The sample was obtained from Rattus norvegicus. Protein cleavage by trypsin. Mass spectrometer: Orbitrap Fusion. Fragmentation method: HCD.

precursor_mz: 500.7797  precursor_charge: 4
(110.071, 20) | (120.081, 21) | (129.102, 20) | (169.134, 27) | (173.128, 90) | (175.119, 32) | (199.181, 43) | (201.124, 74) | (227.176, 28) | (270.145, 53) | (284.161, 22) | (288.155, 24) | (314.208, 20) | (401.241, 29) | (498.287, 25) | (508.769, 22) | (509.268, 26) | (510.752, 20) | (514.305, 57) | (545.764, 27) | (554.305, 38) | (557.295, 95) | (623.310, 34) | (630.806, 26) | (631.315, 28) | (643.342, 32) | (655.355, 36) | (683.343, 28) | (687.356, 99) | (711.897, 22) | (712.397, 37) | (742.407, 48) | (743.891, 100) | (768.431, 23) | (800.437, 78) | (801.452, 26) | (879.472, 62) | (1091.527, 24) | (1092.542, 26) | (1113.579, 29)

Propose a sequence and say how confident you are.
* LSSLIILM[Oxidation]PHHVEPLER [0.99]

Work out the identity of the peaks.
110.071 -> immonium H, 173.128 -> a2, 175.119 -> y1, 199.181 -> int LI-CO, 201.124 -> b2, 227.176 -> int LI, 270.145 -> b3-H2O, 288.155 -> b3, 314.208 -> int SLI, 401.241 -> b4, 508.769 -> y8²⁺, 509.268 -> y8²⁺ iso1, 514.305 -> y4, 557.295 -> y9²⁺, 630.806 -> y10²⁺, 643.342 -> y5, 655.355 -> y11-CH4SO²⁺, 687.356 -> y11²⁺, 711.897 -> y12-CH4SO²⁺, 712.397 -> y12-CH4SO²⁺ iso1, 742.407 -> y6, 743.891 -> y12²⁺, 800.437 -> y13²⁺, 879.472 -> y7, 1113.579 -> y9

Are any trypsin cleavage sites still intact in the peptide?
No, none.